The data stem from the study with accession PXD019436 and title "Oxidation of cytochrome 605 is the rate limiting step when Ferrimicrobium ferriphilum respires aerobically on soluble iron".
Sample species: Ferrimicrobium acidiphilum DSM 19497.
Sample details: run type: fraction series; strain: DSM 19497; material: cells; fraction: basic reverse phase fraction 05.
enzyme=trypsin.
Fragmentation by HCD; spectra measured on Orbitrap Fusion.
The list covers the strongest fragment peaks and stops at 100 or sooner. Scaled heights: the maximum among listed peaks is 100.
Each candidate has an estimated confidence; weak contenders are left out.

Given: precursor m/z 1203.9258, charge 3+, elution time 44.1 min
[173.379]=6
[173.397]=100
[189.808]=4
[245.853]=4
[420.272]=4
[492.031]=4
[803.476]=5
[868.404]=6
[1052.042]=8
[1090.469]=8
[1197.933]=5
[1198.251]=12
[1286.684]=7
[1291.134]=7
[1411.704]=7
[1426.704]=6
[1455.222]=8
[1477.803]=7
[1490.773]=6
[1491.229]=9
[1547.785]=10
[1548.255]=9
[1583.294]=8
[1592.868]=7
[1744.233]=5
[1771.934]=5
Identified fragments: 803.476 [y8], 1052.042 [y21 2+], 1197.933 [p-NH3 3+], 1286.684 [y13], 1291.134 [y24 2+], 1411.704 [y27 2+], 1455.222 [y28 2+], 1490.773 [y29 2+], 1547.785 [y30 2+], 1583.294 [y31 2+]
Leading candidate: AN(+0.98)GSIANASGALYEWAGGYAFHLPTVADAGKIEASK as its M+1 isotope
Certainty: tentative, 60%
Lower-ranked matches: ANGSIAN(+0.98)ASGALYEWAGGYAFHLPTVADAGKIEASK as its M+1 isotope (doubtful, 15%); AN(+0.98)GSIAN(+0.98)ASGALYEWAGGYAFHLPTVADAGKIEASK (doubtful, 10%)
The extra dalton could be deamidation or an isotope peak.
Precursor neutral mass: 3608.756 Da (M+1 peak)